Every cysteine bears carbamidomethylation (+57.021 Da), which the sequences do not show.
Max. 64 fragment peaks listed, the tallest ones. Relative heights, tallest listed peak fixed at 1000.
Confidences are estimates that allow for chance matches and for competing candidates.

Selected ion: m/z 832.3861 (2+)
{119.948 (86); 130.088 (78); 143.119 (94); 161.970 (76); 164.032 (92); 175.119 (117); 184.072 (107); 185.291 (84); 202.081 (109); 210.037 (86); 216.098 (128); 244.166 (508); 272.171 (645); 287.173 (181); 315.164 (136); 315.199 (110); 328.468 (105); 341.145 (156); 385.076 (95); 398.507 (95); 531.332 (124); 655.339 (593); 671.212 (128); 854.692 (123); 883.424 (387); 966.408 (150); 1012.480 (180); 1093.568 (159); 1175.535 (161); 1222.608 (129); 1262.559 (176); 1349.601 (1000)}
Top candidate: GSGISSYENNPQDAPK (near certain, 99%)
PTMs: none
Formula: C69H106N20O28
Monoisotopic mass: 1662.7485 Da
Mass error: +5.5 ppm
Matched intensity: 61%
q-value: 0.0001
Protein: Ectonucleoside triphosphate diphosphohydrolase 3 (Entpd3, Q8BFW6)
Location: 96-111
Precursor neutral mass: 1662.758 Da
Order not shown by the fragments: G1-G3, P11-D13, P15-K16
Annotated peaks:
130.088 y1-NH3
184.072 b3-H2O
202.081 b3
244.166 y2
287.173 a4
315.164 b4
315.199 y3
341.145 internal-PQD
655.339 y6
883.424 y8
1012.480 y9
1175.535 y10
1262.559 y11
1349.601 y12

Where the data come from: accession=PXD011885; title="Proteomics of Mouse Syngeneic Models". Source organism: Mus musculus. Conditions of this sample: strain: 4T1; tumor type: breast cancer; extract: membrane-enriched fraction. The digestion used trypsin. The spectra come from Q Exactive, and fragmentation was by HCD.